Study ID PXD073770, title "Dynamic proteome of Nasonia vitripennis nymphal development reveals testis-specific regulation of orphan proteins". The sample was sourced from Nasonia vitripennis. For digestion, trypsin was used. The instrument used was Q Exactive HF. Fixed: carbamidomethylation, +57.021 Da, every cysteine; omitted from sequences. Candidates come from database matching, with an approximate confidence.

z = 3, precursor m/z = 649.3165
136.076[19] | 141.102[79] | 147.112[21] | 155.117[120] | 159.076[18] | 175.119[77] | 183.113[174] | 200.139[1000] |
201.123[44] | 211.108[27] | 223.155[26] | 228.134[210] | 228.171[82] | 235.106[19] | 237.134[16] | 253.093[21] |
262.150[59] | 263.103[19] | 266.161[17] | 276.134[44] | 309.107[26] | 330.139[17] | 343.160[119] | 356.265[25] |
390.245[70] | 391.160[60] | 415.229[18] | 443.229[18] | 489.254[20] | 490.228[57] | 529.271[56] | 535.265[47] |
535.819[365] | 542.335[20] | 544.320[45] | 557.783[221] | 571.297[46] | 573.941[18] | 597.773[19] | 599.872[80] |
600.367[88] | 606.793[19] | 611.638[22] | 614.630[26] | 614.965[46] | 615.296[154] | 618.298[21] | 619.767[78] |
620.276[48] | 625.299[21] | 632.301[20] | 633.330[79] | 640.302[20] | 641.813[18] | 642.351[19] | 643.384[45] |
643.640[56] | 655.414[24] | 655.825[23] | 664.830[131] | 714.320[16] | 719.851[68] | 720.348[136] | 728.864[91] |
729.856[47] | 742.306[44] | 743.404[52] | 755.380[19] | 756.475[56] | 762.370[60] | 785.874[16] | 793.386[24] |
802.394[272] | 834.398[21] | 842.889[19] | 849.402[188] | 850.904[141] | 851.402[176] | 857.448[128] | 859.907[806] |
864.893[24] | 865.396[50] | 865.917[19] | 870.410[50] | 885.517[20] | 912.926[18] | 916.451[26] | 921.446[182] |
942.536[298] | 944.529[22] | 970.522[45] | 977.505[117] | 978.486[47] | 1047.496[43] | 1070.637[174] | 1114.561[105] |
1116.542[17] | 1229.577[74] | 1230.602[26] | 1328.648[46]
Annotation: y1 +R (175.119), y2 +S (262.150), y3 +K (390.245), y5 +NE (633.330), y6 +E (762.370), y7 +S (849.402), y8 +K (977.505), y8++ (489.254), y9 +H (1114.561), y9++ (557.783), y10 +D (1229.577), y10++ (615.296), y11 +V (1328.648), y11++ (664.830), y12++ +Q (728.864), y13++ +F (802.394), y13+++ (535.265), y14++ +D (859.907), y15++ +I (916.451), b2 +NI (228.134), b3 +D (343.160), b4 +F (490.228), b14++ (842.889), y11-H2O++ (655.825), y12-H2O++ (719.851), y12-NH3++ (720.348), y13-H2O++ (793.386), y14-H2O++ (850.904), y14-NH3++ (851.402), b2-NH3 (211.108), a2 (200.139), precursor-NH3+++ (643.640), DF-CO internal (235.106), DH internal (253.093), DF internal (263.103), HK internal (266.161), FQ internal (276.134), DFQ internal (391.160)
Best hit: NIDFQVDHKSENEKSR
Match confidence: 99%
Modifications: none; Theoretical neutral mass: 1944.9290 Da; Precursor error: -0.7 ppm; Intensity explained: 60%; Bond coverage: 14 of 15; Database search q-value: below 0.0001; Source protein: Apolipophorins (100120378, A0A7M7G5E8); Location: 1845-1860; Species: Nasonia vitripennis; Measured neutral mass: 1944.928 Da